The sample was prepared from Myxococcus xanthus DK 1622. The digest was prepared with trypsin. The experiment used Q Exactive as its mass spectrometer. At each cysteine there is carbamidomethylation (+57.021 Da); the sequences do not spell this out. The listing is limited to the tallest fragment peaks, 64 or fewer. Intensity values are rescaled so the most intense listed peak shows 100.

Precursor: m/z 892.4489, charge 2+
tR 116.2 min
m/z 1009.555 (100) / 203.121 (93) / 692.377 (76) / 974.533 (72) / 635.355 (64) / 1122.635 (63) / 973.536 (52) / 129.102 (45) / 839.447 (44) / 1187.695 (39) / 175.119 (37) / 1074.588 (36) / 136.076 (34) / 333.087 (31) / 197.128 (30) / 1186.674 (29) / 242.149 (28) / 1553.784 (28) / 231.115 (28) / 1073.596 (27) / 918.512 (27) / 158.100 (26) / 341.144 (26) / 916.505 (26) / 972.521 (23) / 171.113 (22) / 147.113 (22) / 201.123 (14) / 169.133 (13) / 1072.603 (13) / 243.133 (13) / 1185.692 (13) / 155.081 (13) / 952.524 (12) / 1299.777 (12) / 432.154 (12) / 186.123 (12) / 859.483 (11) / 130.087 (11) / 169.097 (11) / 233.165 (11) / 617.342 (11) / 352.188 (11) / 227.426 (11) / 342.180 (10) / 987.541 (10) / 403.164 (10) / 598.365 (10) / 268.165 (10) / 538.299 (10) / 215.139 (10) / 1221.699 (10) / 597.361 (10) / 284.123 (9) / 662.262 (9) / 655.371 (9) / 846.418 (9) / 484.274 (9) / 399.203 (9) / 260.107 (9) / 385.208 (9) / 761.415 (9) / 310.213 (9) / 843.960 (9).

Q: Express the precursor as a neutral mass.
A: 1782.883 Da [(m/z − 1.00728) × 2].

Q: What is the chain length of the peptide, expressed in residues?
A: 16 residues in total.

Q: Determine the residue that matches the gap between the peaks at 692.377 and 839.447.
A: The gap amounts to 147.070; the matching residue is phenylalanine (F) at residue mass 147.068.

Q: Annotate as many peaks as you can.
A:
y1 +K 147.113
y4 +PFF 538.299
y5 +P 635.355
y6 +G 692.377
y7 +F 839.447
y8 +L 952.524
y9 +G 1009.555
y10 +I 1122.635
y11 +V 1221.699
y14 +GDC 1553.784
b2 +MV 231.115
b4 +GD 403.164
b6 +CV 662.262
y1-18 129.102
y1-17 130.087
a2 203.121
internal GDC 333.087
internal PPF 342.180
internal FGPP 399.203
internal VGDC 432.154

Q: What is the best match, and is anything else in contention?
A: MVGDCVIGLFGPPFFK
ID confidence: near certain

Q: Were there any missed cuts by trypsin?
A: The peptide contains none.